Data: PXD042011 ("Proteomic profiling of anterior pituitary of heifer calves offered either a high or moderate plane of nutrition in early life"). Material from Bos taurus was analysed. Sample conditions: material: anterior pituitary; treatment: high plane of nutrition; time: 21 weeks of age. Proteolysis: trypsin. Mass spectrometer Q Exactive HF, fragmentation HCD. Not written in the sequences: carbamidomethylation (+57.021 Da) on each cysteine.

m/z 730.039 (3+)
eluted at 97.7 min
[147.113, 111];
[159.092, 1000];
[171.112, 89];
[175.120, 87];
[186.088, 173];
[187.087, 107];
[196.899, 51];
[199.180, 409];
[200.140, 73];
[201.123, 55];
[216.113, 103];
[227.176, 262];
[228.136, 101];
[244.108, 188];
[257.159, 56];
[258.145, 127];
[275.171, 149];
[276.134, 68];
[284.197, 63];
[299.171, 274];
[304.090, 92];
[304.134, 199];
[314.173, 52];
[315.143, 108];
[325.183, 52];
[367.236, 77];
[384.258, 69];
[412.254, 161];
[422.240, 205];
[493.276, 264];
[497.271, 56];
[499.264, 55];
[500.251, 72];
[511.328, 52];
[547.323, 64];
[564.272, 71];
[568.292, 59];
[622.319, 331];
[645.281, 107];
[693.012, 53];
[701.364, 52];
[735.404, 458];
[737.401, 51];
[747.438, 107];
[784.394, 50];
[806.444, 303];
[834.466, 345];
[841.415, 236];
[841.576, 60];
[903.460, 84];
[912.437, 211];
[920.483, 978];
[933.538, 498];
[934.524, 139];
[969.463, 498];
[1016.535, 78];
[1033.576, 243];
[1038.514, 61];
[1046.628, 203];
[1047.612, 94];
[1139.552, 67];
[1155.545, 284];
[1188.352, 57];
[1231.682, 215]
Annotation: 147.113 [y1], 275.171 [y2], 422.240 [y3], 493.276 [y4], 622.319 [y5], 735.404 [y6], 806.444 [y7], 920.483 [y8], 1033.576 [y9], 645.281 [b7], 912.437 [b10], 969.463 [b11], 1155.545 [b12], 257.159 [y2-H2O], 258.145 [y2-NH3], 903.460 [y8-NH3], 1016.535 [y9-NH3], 171.112 [int(VA)], 186.088 [int(NA)], 200.140 [int(IN-CO)], 216.113 [int(GW-CO)], 228.136 [int(IN)], 244.108 [int(GW)], 276.134 [int(FQ)], 299.171 [int(INA)], 314.173 [int(ALE)], 315.143 [int(AGW)], 159.092 [Imm-W]
Match: GATDDKGPVAGWINALEAFQK
Posterior probability: 99%
Formula: C98H150N26O31
Calculated mass: 2187.0960 Da
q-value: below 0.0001
Protein: Cytosolic non-specific dipeptidase (CNDP2, Q3ZC84)
Residues: 129-149
Protein's organism: Bos taurus
Probable co-eluting peptide: LIGQIVSSITASLR (2+), giving 175.120 [y1], 227.176 [b2], 284.197 [b3], 412.254 [b4], 547.323 [y5], 747.438 [y7], 834.466 [y8], 933.538 [y9]